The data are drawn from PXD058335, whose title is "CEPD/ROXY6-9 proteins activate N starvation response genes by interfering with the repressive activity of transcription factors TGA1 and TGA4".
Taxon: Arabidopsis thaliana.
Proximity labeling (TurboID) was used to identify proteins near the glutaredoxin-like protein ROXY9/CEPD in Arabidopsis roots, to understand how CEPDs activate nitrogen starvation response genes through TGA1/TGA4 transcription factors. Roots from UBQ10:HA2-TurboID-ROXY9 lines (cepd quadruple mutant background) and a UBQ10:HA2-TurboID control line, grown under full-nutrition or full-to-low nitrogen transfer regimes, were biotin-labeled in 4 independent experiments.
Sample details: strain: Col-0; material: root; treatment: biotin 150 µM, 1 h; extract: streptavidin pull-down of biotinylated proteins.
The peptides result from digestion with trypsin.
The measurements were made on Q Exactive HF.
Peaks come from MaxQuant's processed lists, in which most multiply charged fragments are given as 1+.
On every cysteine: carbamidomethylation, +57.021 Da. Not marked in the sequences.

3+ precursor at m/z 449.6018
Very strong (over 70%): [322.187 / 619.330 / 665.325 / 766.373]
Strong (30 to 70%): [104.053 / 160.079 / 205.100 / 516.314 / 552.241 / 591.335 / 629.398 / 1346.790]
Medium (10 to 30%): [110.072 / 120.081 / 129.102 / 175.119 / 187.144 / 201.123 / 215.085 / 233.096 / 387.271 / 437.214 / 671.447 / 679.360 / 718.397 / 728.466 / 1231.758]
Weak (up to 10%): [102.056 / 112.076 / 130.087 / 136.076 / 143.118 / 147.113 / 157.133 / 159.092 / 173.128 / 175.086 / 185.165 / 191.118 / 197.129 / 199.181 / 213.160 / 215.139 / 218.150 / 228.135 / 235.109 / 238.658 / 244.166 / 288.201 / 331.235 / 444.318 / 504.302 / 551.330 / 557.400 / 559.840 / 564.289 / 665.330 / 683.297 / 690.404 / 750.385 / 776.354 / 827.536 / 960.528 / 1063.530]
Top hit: DLRPHVLEVLR
Confidence: 0.99
Modified residues: none | Molecular formula: C60H103N19O16 | Calculated monoisotopic mass: 1345.7830 Da | Precursor error: +0.4 ppm | Backbone bonds with an ion: 8 of 10 | Neutral mass: 1345.784 Da | Residues whose order the peaks leave open: R3-H5
What each peak is: imm E (102.056); imm H (110.072); y(1) (175.119); a(2) (201.123); y(2) (288.201); y(3) (387.271); int(LRPH) (504.302); y(4) (516.314); y(9)-NH3(2+) (551.330); y(9)(2+) (559.840); a(5) (591.335); b(5) (619.330); y(5) (629.398); a(6) (690.404); b(6) (718.397); y(6) (728.466); b(8) (960.528); y(10) (1231.758); prec (1346.790)